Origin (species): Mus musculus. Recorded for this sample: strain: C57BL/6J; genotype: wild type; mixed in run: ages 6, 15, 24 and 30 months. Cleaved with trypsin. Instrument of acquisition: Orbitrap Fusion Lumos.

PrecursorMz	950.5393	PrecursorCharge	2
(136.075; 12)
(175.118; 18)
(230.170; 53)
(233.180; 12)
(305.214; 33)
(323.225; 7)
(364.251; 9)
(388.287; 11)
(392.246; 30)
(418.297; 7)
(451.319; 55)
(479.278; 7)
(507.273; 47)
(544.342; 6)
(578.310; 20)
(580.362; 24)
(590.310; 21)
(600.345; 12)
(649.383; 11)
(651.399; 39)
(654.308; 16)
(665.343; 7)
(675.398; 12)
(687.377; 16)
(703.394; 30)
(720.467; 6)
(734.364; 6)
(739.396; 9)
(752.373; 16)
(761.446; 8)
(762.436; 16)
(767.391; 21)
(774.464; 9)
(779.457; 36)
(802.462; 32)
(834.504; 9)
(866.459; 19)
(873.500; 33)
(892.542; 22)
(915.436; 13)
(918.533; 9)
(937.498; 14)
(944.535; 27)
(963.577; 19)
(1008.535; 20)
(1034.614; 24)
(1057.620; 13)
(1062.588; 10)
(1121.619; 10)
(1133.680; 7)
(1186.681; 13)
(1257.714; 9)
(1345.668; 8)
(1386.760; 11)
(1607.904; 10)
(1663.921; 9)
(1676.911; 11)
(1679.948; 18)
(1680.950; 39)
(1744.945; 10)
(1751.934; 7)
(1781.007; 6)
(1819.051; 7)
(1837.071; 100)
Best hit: (+304.21)-SDM(+15.99)IVAAIQAEK(+304.21) (99%)
Molecular formula: C70[13C]14H144N16[15N]4O26S
Explained intensity: 55%
Neutral mass: 1899.064 Da
Order not shown by the fragments: none
Peaks accounted for:
(136.075; 12) (none)
(175.118; 18) (none)
(230.170; 53) (none)
(233.180; 12) (none)
(305.214; 33) (cleaved tag)
(323.225; 7) (none)
(364.251; 9) (a1)
(388.287; 11) (none)
(392.246; 30) (b1)
(418.297; 7) (none)
(451.319; 55) (y1)
(479.278; 7) (a2)
(507.273; 47) (b2)
(544.342; 6) (none)
(578.310; 20) (none)
(580.362; 24) (y2)
(590.310; 21) (b3-CH4SO)
(600.345; 12) (none)
(649.383; 11) (none)
(651.399; 39) (y3)
(654.308; 16) (b3)
(665.343; 7) (none)
(675.398; 12) (none)
(687.377; 16) (none)
(703.394; 30) (b4-CH4SO)
(720.467; 6) (none)
(734.364; 6) (none)
(739.396; 9) (a4)
(752.373; 16) (none)
(761.446; 8) (y4-H2O)
(762.436; 16) (y4-NH3)
(767.391; 21) (b4)
(774.464; 9) (none)
(779.457; 36) (y4)
(802.462; 32) (b5-CH4SO)
(834.504; 9) (none)
(866.459; 19) (b5)
(873.500; 33) (b6-CH4SO)
(892.542; 22) (y5)
(915.436; 13) (none)
(918.533; 9) (parent-CH4SO²⁺)
(937.498; 14) (b6)
(944.535; 27) (b7-CH4SO)
(963.577; 19) (y6)
(1008.535; 20) (b7)
(1034.614; 24) (y7)
(1057.620; 13) (b8-CH4SO)
(1062.588; 10) (none)
(1121.619; 10) (b8)
(1133.680; 7) (y8)
(1186.681; 13) (none)
(1257.714; 9) (none)
(1345.668; 8) (none)
(1386.760; 11) (none)
(1607.904; 10) (none)
(1663.921; 9) (none)
(1676.911; 11) (none)
(1679.948; 18) (none)
(1680.950; 39) (none)
(1744.945; 10) (none)
(1751.934; 7) (none)
(1781.007; 6) (none)
(1819.051; 7) (none)
(1837.071; 100) (none)